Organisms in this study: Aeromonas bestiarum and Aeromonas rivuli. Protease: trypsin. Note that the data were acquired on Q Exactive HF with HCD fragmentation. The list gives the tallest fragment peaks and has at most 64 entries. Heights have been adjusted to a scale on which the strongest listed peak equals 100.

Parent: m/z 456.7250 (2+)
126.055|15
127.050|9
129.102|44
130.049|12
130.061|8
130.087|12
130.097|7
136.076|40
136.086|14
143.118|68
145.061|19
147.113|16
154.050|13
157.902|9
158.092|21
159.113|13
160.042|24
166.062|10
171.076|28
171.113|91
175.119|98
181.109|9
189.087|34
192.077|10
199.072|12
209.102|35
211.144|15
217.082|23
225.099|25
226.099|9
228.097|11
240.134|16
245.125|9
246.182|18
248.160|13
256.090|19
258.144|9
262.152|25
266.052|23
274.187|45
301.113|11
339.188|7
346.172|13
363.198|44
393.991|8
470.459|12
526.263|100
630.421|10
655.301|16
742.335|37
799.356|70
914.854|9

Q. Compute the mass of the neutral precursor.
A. 911.435 Da, which is the difference m/z − 1.00728 multiplied by 2.

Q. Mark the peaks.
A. 175.12 y1 +R; 262.15 y2 +S; 363.20 y3 +T; 526.26 y4 +Y; 655.30 y5 +E; 742.34 y6 +S; 799.36 y7 +G; 171.11 b2 +LG; 258.14 b3 +S; 158.09 y1-NH3; 245.13 y2-NH3; 346.17 y3-NH3; 240.13 b3-H2O; 143.12 a2; 127.05 internal-GS-H2O; 145.06 internal-GS; 171.08 internal-TS-H2O; 189.09 internal-TS; 199.07 internal-SE-H2O; 217.08 internal-SE; 136.08 imm(Y)

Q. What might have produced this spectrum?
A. LGSEYTSR (0.98)

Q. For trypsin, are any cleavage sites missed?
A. No missed sites.